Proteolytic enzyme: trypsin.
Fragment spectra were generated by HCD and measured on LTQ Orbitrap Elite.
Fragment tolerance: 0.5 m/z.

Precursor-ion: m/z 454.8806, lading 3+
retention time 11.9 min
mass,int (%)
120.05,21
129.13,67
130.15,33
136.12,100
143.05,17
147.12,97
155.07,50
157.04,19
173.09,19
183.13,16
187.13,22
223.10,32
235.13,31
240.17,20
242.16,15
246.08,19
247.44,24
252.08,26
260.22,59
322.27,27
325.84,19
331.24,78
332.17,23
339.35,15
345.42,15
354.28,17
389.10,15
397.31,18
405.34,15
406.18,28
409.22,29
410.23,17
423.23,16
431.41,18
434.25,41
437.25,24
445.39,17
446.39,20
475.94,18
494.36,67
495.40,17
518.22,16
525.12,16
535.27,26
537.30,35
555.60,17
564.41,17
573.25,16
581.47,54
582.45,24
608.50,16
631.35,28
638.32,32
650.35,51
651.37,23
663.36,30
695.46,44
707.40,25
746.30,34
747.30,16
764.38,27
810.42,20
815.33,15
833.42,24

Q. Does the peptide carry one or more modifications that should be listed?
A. No reportable modification.

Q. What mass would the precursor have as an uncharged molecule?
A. In daltons, 1361.620, from (m/z − 1.00728) × 3.

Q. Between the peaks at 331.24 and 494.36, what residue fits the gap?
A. A difference of 163.12 is observed; it matches tyrosine (Y), residue mass 163.06.

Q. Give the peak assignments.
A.
129.13  y1-H2O
136.12  Imm-Y
147.12  y1
173.09  a2
183.13  b2-H2O
242.16  y2-H2O
260.22  y2
325.84  b6-H2O^2
331.24  y3
354.28  b7-H2O^2
494.36  y4
495.40  y4+i
535.27  b5-H2O
581.47  y5
582.45  y5+i
638.32  y6
695.46  y7
810.42  y8

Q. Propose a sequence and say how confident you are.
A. EANHTDGGSYALK (almost certain, 99%)

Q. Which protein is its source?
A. Beta-xylanase (Ccel_2320, B8I5C0, Ruminiclostridium cellulolyticum), residues 225 to 237.